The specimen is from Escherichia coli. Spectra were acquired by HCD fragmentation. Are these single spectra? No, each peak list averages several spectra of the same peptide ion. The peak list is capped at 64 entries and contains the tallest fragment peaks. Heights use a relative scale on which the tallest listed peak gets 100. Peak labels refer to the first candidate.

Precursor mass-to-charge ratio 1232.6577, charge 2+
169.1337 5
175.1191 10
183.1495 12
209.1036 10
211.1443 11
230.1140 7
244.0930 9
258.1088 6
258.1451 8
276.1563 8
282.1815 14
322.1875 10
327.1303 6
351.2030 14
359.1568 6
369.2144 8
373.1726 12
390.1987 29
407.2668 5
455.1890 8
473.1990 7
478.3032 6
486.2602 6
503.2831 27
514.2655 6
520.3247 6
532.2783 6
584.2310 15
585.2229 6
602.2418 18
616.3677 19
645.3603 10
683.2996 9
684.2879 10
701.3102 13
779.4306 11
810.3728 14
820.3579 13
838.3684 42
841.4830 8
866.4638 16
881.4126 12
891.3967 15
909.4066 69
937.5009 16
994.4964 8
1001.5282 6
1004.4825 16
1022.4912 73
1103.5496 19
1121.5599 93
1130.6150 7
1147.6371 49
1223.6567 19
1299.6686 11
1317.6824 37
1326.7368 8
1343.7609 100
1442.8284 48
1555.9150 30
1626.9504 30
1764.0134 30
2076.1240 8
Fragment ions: y2 = 276.1563 | y3 = 390.1987 | y4 = 503.2831 | y5 = 616.3677 | y6 = 779.4306 | y7 = 866.4638 | y8 = 937.5009 | y10 = 1147.6371 | y12 = 1343.7609 | y13 = 1442.8284 | y14 = 1555.9150 | y15 = 1626.9504 | y16 = 1764.0134 | b2 = 244.0930 | b4 = 473.1990 | b5 = 602.2418 | b6 = 701.3102 | b7 = 838.3684 | b8 = 909.4066 | b9 = 1022.4912 | b10 = 1121.5599 | b12 = 1317.6824 | y2-H2O = 258.1451 | y3-NH3 = 373.1726 | y4-NH3 = 486.2602 | y10-NH3 = 1130.6150 | y12-NH3 = 1326.7368 | b3-H2O = 327.1303 | b4-H2O = 455.1890 | b5-H2O = 584.2310 | b6-H2O = 683.2996 | b6-NH3 = 684.2879 | b7-H2O = 820.3579 | b8-H2O = 891.3967 | b9-H2O = 1004.4825 | b10-H2O = 1103.5496 | b12-H2O = 1299.6686 | a7 = 810.3728 | a8 = 881.4126 | a9 = 994.4964 | parent-H2O++ = 1223.6567 | int PI-CO = 183.1495 | int HA = 209.1036 | int PI = 211.1443 | int TQ = 230.1140 | int QE = 258.1088 | int PIA = 282.1815 | int HAI = 322.1875 | int TQE = 359.1568 | int PIAS = 369.2144 | int PVPI = 407.2668 | int PVPIA = 478.3032 | int PIASY = 532.2783 | int PIASYL = 645.3603
ID: ENTQEVHAIVPVPIASYLLNEK (99%)
PTMs: none; Calculated monoisotopic mass: 2463.3009 Da; Intensity explained: 94%; Bonds covered: 16 of 21; Residues whose order the peaks leave open: E1-N2, T3-Q4, P11-V12, P13-I14, E21-K22